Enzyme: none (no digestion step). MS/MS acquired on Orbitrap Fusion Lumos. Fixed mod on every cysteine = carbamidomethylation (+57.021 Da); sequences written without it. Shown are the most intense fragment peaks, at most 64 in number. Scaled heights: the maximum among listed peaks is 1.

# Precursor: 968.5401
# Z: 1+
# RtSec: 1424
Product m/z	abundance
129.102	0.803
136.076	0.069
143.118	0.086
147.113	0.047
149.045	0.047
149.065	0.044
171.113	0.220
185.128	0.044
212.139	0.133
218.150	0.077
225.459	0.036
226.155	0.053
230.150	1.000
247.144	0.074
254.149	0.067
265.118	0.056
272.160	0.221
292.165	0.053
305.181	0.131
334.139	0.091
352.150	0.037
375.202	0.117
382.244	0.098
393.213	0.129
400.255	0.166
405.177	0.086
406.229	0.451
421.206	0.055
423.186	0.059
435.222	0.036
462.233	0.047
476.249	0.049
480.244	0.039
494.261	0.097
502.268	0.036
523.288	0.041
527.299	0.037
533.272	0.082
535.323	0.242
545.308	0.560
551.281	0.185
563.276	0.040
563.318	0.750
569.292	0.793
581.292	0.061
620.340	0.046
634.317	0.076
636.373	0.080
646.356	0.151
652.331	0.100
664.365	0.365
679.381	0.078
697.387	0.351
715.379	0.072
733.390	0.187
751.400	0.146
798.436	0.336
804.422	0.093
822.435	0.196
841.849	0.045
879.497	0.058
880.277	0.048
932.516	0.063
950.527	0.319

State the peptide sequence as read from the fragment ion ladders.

Precursor: m/z 968.5401; charge: 1+; neutral mass: 967.533 Da.

The y series is read from the C-terminus and starts from water plus a proton (19.018):
y1 147.113: +128.095 = K
y2 218.150: +71.037 = A
y3 305.181: +87.031 = S
y4 406.229: +101.048 = T
y5 569.292: +163.063 = Y
y6 697.387: +128.095 = K
y7 798.436: +101.049 = T
MH+ exceeds the last y ion by 170.10, corresponding to a gap consistent with A + V, or G + L/I

Stepping through the b ions from the N-terminus, beginning from a proton (1.007):
b2 171.113: +170.106 = a gap consistent with A + V, or G + L/I
b3 272.160: +101.047 = T
b4 400.255: +128.095 = K
b5 563.318: +163.063 = Y
b6 664.365: +101.047 = T
b7 751.400: +87.035 = S
b8 822.435: +71.035 = A
From the last b ion to the whole peptide (MH+ - H2O): 128.09 = K

Sequence with mass gaps: <gap 170.106>TKYTSAK.

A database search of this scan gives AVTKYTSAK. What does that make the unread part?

AV accounts for the 170.106 gap (calc. 170.106).
Its calculated mass is 967.534 Da, and the precursor gives 967.533.

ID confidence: 99%
What each peak is:
mz,ion
230.150,int. TK
129.102,y1-H2O
569.292,y5
563.318,b5
545.308,b5-H2O
406.229,y4
664.365,b6
697.387,y6
798.436,y7
950.527,precursor-H2O
535.323,a5
272.160,b3
171.113,b2
822.435,b8
733.390,b7-H2O
551.281,y5-H2O
400.255,b4
646.356,b6-H2O
751.400,b7
212.139,int. TK-H2O
305.181,y3
393.213,int. TKY
375.202,int. TKY-H2O
382.244,b4-H2O
494.261,int. TKYT
804.422,b8-H2O
334.139,int. YTS-H2O
143.118,a2
636.373,a6
679.381,y6-H2O
218.150,y2
136.076,Imm-Y
423.186,int. YTSA
879.497,y8-H2O
265.118,int. YT
292.165,int. KY
147.113,y1
480.244,int. KYTS
352.150,int. YTS